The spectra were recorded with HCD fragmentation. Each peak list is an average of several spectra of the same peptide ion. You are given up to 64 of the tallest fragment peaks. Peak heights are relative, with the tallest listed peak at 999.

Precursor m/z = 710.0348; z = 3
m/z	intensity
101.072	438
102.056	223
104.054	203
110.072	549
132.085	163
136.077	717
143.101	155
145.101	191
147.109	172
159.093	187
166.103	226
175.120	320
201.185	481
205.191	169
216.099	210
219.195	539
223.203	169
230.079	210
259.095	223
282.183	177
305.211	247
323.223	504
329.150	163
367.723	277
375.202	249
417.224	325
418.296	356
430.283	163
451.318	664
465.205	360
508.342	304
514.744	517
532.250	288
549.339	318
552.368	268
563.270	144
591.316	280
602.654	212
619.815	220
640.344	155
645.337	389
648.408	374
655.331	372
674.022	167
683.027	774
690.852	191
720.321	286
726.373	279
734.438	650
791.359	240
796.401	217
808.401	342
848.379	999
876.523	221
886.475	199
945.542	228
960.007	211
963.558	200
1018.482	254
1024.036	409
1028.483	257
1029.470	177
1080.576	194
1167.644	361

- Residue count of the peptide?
  It contains 17 residues.

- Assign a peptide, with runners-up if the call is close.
  * (itraq8)-IMVLDSFGIGATEDAER (prob. 0.99)

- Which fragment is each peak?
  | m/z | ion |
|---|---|
| 102.056 | imm. E |
| 104.054 | imm. M |
| 175.120 | y1 |
| 305.211 | cleaved tag |
| 375.202 | y3 |
| 418.296 | b1 |
| 549.339 | b2 |
| 648.408 | b3 |
| 720.321 | y6 |
| 791.359 | y7 |
| 848.379 | y8 |
| 876.523 | b5 |
| 945.542 | b6-H2O |
| 963.558 | b6 |
| 1018.482 | y10 |
| 1167.644 | b8 |

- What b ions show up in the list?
  b1, b2, b3, b5, b6 and b8.

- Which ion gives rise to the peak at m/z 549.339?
  m/z 549.339 represents b2, namely the first 2 residues (IM), charge 1+.

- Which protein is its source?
  Phosphopentomutase (deoB, P0A6K6), residues 6 to 22.

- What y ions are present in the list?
  y1, y3, y6, y7, y8 and y10.